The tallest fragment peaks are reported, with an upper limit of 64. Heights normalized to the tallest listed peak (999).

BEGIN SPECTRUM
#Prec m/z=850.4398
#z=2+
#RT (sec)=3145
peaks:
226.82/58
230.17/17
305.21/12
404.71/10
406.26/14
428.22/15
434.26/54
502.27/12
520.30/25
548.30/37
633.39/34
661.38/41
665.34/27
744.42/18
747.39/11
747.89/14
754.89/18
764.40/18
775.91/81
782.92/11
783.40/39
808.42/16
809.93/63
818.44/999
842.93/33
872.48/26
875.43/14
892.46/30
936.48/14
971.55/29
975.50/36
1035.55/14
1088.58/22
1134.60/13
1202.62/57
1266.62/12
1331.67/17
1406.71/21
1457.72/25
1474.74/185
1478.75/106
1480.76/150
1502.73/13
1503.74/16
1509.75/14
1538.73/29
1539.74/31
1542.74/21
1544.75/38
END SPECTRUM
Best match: [TMTpro]-ENLM[Oxidation]QVYQQAR
Confidence in the match: 0.90
Modifications: a TMTpro tag on the N-terminus and oxidation on M4 | Elemental formula: C66[13C]7H119N19[15N]2O23S | Matched intensity: 60% | Backbone bonds with an ion: 7 of 10 | Residues whose order the peaks leave open: Q8-R11
Identified fragments:
  305.21 tag ion
  406.26 a1
  434.26 b1
  502.27 y4
  520.30 a2
  548.30 b2
  633.39 a3
  661.38 b3
  665.34 y5
  744.42 b4-CH4SO
  764.40 y6
  808.42 b4
  818.44 precursor-CH4SO^2
  872.48 b5-CH4SO
  875.43 y7-NH3
  892.46 y7
  936.48 b5
  971.55 b6-CH4SO
  975.50 y8-CH4SO
  1035.55 b6
  1088.58 y9-CH4SO
  1134.60 b7-CH4SO
  1202.62 y10-CH4SO
  1266.62 y10

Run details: Digestion was done with trypsin. Mass spectrometer used: Orbitrap Fusion Lumos.